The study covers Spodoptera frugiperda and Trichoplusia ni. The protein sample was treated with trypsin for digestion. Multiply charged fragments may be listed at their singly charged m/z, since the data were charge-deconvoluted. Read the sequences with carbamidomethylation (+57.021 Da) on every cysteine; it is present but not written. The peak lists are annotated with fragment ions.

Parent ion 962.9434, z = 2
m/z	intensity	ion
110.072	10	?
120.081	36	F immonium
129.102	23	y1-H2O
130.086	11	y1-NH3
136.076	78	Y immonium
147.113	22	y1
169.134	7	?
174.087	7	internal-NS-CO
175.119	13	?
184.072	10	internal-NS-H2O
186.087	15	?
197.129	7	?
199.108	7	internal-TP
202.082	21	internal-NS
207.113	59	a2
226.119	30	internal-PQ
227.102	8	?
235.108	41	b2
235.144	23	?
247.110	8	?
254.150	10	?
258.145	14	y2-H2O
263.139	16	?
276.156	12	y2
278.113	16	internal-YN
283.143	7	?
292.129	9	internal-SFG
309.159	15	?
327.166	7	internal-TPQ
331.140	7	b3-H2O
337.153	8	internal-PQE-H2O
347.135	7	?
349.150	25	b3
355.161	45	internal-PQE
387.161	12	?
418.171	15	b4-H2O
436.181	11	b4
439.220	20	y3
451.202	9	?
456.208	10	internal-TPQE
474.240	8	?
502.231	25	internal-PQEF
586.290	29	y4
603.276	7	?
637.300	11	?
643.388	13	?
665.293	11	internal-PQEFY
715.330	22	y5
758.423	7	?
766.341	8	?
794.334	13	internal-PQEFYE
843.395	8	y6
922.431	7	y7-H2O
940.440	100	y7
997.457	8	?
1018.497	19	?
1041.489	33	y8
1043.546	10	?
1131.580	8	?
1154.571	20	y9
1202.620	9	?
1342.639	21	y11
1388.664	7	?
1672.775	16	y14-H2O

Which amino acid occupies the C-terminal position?
Lysine [K].

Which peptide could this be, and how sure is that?
AYNSFGMLTPQEFYEK (prob. 99%)

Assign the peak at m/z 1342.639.
You are looking at y11 at m/z 1342.639, which corresponds to the last 11 residues (GMLTPQEFYEK), charge 1+.

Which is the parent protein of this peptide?
Bleomycin hydrolase (LOC118275013, A0A9R0EYP5, Spodoptera frugiperda), residues 366 to 381 (other genes whose proteins hold it: 2).